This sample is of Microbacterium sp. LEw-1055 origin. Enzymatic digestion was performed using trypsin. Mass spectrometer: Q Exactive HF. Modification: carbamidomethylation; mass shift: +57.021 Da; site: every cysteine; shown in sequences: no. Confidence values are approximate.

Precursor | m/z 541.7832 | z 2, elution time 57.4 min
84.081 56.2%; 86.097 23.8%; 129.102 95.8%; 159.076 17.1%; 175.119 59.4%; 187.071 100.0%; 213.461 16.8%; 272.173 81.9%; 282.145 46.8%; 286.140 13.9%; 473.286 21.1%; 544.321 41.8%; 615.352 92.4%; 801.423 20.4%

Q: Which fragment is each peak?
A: 175.119 [y1], 473.286 [y4], 544.321 [y5], 615.352 [y6], 801.423 [y8], 282.145 [b3], 159.076 [int GE-28], 187.071 [int GE], 286.140 [int VGE], 86.097 [Imm-L/I]

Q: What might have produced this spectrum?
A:
1) [Gln->pyro-Glu]-QAVGEAAANIR [0.99]

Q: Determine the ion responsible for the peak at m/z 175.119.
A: Identity of m/z 175.119: y1 - the last residue (R), charge 1+.

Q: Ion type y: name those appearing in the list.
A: y1, y4, y5, y6 and y8.

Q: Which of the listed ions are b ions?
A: b3.

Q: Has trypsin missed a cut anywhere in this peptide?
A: Zero missed sites.